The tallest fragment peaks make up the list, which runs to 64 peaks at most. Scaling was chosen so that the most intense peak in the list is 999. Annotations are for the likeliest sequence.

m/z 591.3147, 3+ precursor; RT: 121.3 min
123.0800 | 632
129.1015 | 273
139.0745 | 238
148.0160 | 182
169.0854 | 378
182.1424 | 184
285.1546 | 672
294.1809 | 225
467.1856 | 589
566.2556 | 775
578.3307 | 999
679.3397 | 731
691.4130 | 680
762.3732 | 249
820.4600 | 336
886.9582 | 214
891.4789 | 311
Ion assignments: 294.1809 y2 +FK, 578.3307 y5 +GNI, 691.4130 y6 +L, 820.4600 y7 +E, 467.1856 b4, 566.2556 b5 +V, 679.3397 b6 +I, 129.1015 y1-H2O, 762.3732 b7-H2O, 285.1546 LGN internal
Shortlist: {"DVDHVITTAELGNIFK": "very strong, 99%"}
Modifications: none; Chemical formula: C79H126N20O26; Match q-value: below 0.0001; Order not shown by the fragments: D1-H4, T7-A9, G12-I14, F15-K16

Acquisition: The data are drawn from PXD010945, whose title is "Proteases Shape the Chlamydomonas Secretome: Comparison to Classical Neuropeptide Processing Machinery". Origin (species): Chlamydomonas reinhardtii. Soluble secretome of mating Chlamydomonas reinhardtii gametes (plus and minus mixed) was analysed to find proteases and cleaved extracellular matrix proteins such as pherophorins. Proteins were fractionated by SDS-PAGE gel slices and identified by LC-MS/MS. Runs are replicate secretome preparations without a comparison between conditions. Sample details: material: soluble secretome of mating gametes; extract: SDS-PAGE gel slice, tryptic digest. The protease here was trypsin. MS/MS acquired on Orbitrap Fusion.